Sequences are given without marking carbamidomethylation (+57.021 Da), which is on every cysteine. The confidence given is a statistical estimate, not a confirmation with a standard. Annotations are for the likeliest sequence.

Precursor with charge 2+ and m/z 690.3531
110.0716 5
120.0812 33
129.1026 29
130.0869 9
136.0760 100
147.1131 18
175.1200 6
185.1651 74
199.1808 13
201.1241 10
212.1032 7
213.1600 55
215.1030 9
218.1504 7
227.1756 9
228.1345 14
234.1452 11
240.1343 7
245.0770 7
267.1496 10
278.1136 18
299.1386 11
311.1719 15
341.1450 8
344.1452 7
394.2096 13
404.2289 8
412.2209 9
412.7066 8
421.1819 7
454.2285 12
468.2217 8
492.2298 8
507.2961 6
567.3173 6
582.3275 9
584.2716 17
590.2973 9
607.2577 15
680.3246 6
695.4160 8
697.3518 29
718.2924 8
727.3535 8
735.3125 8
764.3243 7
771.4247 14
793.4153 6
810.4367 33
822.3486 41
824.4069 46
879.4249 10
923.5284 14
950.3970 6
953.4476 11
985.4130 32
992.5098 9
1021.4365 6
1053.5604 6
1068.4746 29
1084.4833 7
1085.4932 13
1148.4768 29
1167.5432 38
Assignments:
mz,ion
147.1131,y1
218.1504,y2
404.2289,y3
590.2973,y5
727.3535,y6
824.4069,y7
412.7066,y7++
953.4476,y8
1068.4746,y9
1167.5432,y10
584.2716,y10++
213.1600,b2
129.1026,y1-H2O
130.0869,y1-NH3
201.1241,y2-NH3
468.2217,y8-H2O++
185.1651,a2
344.1452,VDE internal
421.1819,PHAD internal
110.0716,Imm-H
Ranking:
* LVVDEPHADWAK (0.99)
PTMs: none; Chemical formula: C63H94N16O19; Error: +2.6 ppm; Share of listed intensity explained: 38%; Backbone bonds with an ion: 9 of 11; Protein: Synapsin-2 (SYN2, Q92777); Position in protein: 117-128; Species: Homo sapiens; Measured neutral mass: 1378.692 Da; Order taken from the database: L1-V2, A8-D9

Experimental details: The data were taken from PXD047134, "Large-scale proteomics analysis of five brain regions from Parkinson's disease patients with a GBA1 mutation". Species: Homo sapiens. Sample conditions: material: brain tissue; clinical group: idiopathic Parkinson's disease. The protein sample was treated with trypsin for digestion. The measurements used Q Exactive HF as the mass spectrometer and HCD for fragmentation.